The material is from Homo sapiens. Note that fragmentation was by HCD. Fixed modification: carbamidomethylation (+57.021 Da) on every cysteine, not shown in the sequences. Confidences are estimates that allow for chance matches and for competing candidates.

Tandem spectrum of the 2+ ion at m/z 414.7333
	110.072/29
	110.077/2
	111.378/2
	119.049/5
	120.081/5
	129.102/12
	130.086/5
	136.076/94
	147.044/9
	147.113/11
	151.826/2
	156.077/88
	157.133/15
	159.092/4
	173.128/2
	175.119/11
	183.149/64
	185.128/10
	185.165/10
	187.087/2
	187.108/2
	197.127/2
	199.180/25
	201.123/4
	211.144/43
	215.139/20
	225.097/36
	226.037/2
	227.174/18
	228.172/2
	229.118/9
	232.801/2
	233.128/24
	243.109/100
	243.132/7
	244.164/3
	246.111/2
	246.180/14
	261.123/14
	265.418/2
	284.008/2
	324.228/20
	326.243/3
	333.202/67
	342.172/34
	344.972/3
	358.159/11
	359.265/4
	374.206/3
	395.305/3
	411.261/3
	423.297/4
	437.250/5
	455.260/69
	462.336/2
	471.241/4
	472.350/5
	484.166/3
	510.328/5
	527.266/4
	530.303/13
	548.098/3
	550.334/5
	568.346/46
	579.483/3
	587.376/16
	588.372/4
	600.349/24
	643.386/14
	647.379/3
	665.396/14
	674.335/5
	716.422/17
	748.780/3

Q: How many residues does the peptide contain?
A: 7 amino acid residues.

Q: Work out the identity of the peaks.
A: y1 at 156.077, y2 at 243.109, y4 at 455.260, y5 at 568.346, y6 at 665.396, y6 2+ at 333.202, b2 at 261.123, b3 at 374.206, y2-H2O at 225.097, y4-H2O at 437.250, y5-H2O at 550.334, a2 at 233.128, int. PL-CO at 183.149, int. VS at 187.108, int. LL-CO at 199.180, int. PL at 211.144, int. LL at 227.174, int. PLL at 324.228, int. LLV at 326.243, int. PLLV at 423.297, int. PLLVS at 510.328, imm(H) at 110.072, imm(Y) at 136.076

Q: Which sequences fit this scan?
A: YPLLVSH
Posterior probability: 99%
Other contenders: -

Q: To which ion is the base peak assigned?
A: The ion at m/z 243.109 is y2, corresponding to the last 2 residues (SH), charge 1+.

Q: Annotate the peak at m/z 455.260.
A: mz=455.260; ion=y4; description=the last 4 residues (LVSH), charge 1+

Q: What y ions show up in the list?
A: y1, y2, y4, y5 and y6.